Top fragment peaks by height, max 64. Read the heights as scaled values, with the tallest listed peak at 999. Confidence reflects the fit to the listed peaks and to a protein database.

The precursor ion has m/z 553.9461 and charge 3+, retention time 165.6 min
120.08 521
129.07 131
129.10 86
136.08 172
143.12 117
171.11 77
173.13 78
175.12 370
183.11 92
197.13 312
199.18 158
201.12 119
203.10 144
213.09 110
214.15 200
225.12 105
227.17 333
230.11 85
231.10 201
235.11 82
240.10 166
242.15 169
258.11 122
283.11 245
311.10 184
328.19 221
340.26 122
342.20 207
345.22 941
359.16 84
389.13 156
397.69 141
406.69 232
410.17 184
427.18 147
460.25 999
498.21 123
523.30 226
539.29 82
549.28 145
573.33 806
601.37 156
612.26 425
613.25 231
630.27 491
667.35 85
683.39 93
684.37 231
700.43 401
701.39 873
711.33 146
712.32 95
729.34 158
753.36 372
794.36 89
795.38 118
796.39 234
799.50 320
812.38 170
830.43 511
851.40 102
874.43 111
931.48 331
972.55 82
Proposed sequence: QLSDADVTEQIDGLR, firm
Error: +3.2 ppm
Bond coverage: 9 of 14
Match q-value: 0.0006
Order not fixed by the main ion series: Q1-L2, S3-D6, G13-L14
Fragment assignments:
120.08 521 unknown
129.07 131 unknown
129.10 86 unknown
136.08 172 unknown
143.12 117 int GL-CO
171.11 77 int GL
173.13 78 int LS-CO
175.12 370 y(1)
183.11 92 int LS-H2O
197.13 312 unknown
199.18 158 unknown
201.12 119 int LS
203.10 144 int TE-CO
213.09 110 int TE-H2O
214.15 200 a(2)
225.12 105 b(2)-NH3
227.17 333 unknown
230.11 85 int EQ-CO
231.10 201 int TE
235.11 82 unknown
240.10 166 int EQ-H2O
242.15 169 b(2)
258.11 122 int EQ
283.11 245 unknown
311.10 184 unknown
328.19 221 unknown
340.26 122 unknown
342.20 207 y(6)-H2O++
345.22 941 y(3)
359.16 84 int TEQ
389.13 156 int SDAD
397.69 141 unknown
406.69 232 unknown
410.17 184 unknown
427.18 147 b(4)-NH3
460.25 999 y(4)
498.21 123 b(5)-NH3
523.30 226 unknown
539.29 82 unknown
549.28 145 unknown
573.33 806 y(5)
601.37 156 unknown
612.26 425 b(6)-H2O
613.25 231 unknown
630.27 491 b(6)
667.35 85 unknown
683.39 93 unknown
684.37 231 y(6)-NH3
700.43 401 unknown
701.39 873 y(6)
711.33 146 b(7)-H2O
712.32 95 unknown
729.34 158 b(7)
753.36 372 unknown
794.36 89 unknown
795.38 118 unknown
796.39 234 unknown
799.50 320 unknown
812.38 170 unknown
830.43 511 y(7)
851.40 102 unknown
874.43 111 unknown
931.48 331 y(8)
972.55 82 unknown

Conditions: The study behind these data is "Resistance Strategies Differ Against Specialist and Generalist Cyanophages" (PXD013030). The sample: organism: Synechococcus; treatment: cyanophage infection. The protease here was trypsin. The spectra come from Q Exactive, and fragmentation was by HCD.